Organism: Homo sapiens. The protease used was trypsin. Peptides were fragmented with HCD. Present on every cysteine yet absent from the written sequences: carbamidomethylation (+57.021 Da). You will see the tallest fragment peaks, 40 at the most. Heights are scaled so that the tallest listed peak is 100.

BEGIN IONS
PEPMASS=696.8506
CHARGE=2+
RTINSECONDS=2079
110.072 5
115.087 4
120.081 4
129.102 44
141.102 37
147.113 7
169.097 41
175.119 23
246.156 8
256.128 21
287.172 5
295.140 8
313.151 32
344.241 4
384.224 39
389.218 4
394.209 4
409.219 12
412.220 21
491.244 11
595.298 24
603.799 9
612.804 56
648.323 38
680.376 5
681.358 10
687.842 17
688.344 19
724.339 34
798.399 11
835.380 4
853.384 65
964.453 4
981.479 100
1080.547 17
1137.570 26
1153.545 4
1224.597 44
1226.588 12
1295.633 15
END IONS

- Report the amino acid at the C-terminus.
  R = arginine.

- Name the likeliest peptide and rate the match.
  PASGVKEEWYAR, 99%

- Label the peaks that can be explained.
  y1 175.119, y2 246.156, y3 409.219, y4 595.298, y5 724.339, y6 853.384, y7 981.479, y7(2+) 491.244, y8 1080.547, y9 1137.570, y10 1224.597, y10(2+) 612.804, y11 1295.633, y11(2+) 648.323, b2 169.097, b3 256.128, b4 313.151, b5 412.220, b8 798.399, y6-18 835.380, y7-17 964.453, y10-18(2+) 603.799, b4-18 295.140, b5-18 394.209, a2 141.102, a5 384.224, p-18(2+) 687.842, p-18(2+) iso1 688.344